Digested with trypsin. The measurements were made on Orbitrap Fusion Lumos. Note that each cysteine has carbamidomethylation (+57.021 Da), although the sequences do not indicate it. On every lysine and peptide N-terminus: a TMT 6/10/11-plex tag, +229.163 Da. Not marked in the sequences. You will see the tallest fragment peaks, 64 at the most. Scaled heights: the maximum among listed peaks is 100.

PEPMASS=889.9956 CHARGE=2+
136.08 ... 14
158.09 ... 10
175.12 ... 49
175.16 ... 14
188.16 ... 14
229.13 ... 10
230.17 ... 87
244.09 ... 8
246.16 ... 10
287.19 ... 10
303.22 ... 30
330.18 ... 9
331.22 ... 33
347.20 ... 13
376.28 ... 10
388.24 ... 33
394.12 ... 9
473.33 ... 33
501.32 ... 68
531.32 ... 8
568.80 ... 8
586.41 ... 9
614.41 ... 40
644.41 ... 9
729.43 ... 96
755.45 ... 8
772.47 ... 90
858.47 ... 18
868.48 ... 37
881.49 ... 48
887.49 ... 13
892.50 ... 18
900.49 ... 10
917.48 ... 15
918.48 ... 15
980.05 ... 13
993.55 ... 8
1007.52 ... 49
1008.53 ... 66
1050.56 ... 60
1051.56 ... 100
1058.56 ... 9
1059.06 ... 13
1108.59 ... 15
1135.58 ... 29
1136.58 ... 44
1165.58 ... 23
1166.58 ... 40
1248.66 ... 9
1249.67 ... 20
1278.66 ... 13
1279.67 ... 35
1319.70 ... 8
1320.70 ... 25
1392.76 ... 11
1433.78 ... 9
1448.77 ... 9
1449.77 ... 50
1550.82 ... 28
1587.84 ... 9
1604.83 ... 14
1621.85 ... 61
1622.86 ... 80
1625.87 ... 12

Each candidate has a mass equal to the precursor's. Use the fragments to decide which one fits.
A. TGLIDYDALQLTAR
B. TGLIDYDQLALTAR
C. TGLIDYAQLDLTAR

Candidate B, TGLIDYDQLALTAR.

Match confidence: confident, 99%
Assignments: imm Y at 136.08 | y1-NH3 at 158.09 | y1 at 175.12 | y2-NH3 at 229.13 | cleaved tag at 230.17 | DQ internal at 244.09 | y2 at 246.16 | a1 at 303.22 | y3-NH3 at 330.18 | b1 at 331.22 | y3 at 347.20 | b2 at 388.24 | DYD internal at 394.12 | a3 at 473.33 | b3 at 501.32 | y5 at 531.32 | a4 at 586.41 | b4 at 614.41 | y6 at 644.41 | b5 at 729.43 | y7 at 772.47 | y8 at 887.49 | b6 at 892.50 | b7 at 1007.52 | y9 at 1050.56 | b8 at 1135.58 | y10 at 1165.58 | b9 at 1248.66 | y11 at 1278.66 | b10 at 1319.70 | y13 at 1448.77 | b13-NH3 at 1587.84